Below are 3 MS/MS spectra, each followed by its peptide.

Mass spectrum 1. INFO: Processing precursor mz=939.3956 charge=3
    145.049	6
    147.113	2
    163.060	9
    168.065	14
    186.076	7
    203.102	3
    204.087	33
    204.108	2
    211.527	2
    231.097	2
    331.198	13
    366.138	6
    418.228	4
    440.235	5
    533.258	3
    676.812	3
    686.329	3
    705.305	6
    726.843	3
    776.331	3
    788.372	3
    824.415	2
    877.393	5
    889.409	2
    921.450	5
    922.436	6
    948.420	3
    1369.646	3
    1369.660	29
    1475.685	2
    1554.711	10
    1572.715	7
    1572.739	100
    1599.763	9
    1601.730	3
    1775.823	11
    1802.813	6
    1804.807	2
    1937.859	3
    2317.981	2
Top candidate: TEPPLN(+1216.42)ATAGDQEEK, probability 90%
Explained peaks:
y1 +K	147.113
y3++ +EE	203.102
y4 +Q	533.258
y6 +GD	705.305
y7 +A	776.331
y8 +T	877.393
y9 +A	948.420
y13	1369.660
b2 +TE	231.097
b8	824.415
y13-NH3++	676.812
HexNAc-2H2O	168.065
HexNAc-H2O	186.076
HexNAc	204.087
HexHexNAc	366.138
Y0	1599.763
Y1	1802.813

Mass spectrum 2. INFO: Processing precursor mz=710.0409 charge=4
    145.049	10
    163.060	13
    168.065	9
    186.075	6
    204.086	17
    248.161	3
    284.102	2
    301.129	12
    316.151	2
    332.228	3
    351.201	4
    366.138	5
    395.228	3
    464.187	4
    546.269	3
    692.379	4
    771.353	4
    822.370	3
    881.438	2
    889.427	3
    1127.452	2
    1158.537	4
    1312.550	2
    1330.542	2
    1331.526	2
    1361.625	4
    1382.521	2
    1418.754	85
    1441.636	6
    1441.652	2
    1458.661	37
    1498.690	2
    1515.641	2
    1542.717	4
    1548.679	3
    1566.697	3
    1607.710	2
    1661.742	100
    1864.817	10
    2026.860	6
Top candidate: YHYN(+1378.48)GTFEDGKK, probability 90%
Explained peaks:
y3 +GKK	332.228
y8	881.438
y10 +YN	1158.537
b2 +YH	301.129
b3 +Y	464.187
b9	1127.452
b11 +GK	1312.550
HexNAc-2H2O	168.065
HexNAc-H2O	186.075
HexNAc	204.086
HexHexNAc	366.138
Y0	1458.661
Y1	1661.742
Y2	1864.817
Y3	2026.860

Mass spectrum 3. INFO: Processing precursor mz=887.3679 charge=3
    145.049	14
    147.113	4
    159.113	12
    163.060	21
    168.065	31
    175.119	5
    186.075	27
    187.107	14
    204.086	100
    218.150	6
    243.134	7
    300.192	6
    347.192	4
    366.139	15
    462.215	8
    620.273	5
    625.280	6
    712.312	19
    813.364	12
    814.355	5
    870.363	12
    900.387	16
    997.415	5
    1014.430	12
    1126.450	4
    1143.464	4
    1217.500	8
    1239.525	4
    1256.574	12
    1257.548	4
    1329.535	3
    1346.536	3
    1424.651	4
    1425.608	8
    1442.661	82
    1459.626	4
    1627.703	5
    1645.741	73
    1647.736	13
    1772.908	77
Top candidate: SVLEN(+1216.42)STSYDEAK with an M+1 precursor, probability 90%
Explained peaks:
y1 +K	147.113
y2 +A	218.150
y3 +E	347.192
y4 +D	462.215
y5 +Y	625.280
y6 +S	712.312
y7 +T	813.364
y8 +S	900.387
y9 +N	1014.430
y10 +E	1143.464
y11 +L	1256.574
b2 +SV	187.107
b3 +L	300.192
y9-NH3	997.415
y10-NH3	1126.450
y11-NH3	1239.525
y11-NH3++	620.273
a2	159.113
HexNAc-2H2O	168.065
HexNAc-H2O	186.075
HexNAc	204.086
HexHexNAc	366.139
Y0	1442.661
Y1	1645.741
LE internal	243.134

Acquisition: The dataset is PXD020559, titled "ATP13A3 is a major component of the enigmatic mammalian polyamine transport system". The sample was sourced from Cricetulus griseus. Protein cleavage by trypsin. Instrument = Q Exactive HF. Fragments with a clear isotope pattern were recalculated as singly charged ions.